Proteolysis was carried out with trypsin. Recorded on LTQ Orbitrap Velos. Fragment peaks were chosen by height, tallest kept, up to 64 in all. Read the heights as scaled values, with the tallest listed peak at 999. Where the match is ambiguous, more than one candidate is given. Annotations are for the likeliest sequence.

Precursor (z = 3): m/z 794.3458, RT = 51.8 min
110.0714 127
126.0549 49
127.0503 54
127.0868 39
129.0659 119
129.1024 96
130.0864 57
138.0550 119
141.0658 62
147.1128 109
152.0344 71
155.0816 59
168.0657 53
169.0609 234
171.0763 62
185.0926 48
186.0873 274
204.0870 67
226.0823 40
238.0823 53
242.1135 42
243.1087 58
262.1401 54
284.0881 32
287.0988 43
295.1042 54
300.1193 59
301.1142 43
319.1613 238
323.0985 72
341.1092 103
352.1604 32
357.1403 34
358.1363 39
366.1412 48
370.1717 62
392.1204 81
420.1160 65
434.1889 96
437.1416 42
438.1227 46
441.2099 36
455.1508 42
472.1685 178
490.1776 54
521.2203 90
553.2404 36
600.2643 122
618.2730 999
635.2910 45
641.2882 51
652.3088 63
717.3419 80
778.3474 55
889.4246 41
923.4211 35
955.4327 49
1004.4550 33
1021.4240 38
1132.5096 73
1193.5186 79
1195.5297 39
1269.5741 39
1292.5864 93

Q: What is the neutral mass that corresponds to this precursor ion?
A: The value is 2380.016 Da, the product of (m/z − 1.00728) and 3.

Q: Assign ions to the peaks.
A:
- y(1) +K, 147.1128
- y(2) +D, 262.1401
- y(3) +G, 319.1613
- y(4) +D, 434.1889
- y(5) +S, 521.2203
- y(6) +P, 618.2730
- y(7) +V, 717.3419
- y(9) +TA, 889.4246
- y(10) +D, 1004.4550
- y(12) +GA, 1132.5096
- y(13) +H, 1269.5741
- y(13)++, 635.2910
- y(20)++, 955.4327
- b(2) +GQ, 186.0873
- b(3) +G, 243.1087
- b(4) +D, 358.1363
- y(1)-H2O, 129.1024
- y(1)-NH3, 130.0864
- y(6)-H2O, 600.2643
- b(2)-NH3, 169.0609
- b(3)-NH3, 226.0823
- b(4)-NH3, 341.1092
- b(5)-NH3, 455.1508
- int PG-CO, 127.0868
- int GA, 129.0659
- int PG, 155.0816
- int PS, 185.0926
- int PGS, 242.1135
- int GDN, 287.0988
- int PSD, 300.1193
- int QGD, 301.1142
- int PSDG, 357.1403
- int PGSQ, 370.1717
- int PGSQA, 441.2099
- int PSDGD, 472.1685
- Imm-H, 110.0714

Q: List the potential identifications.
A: GQGDNPGSQAAEHGADTAVPSDGDK (99%)

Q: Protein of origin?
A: Heat shock 70 kDa protein 4 (Hspa4, Q61316), residues 809 to 833.

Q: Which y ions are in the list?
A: y1, y2, y3, y4, y5, y6, y7, y9, y10, y12, y13 and y20.

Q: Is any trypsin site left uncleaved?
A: None.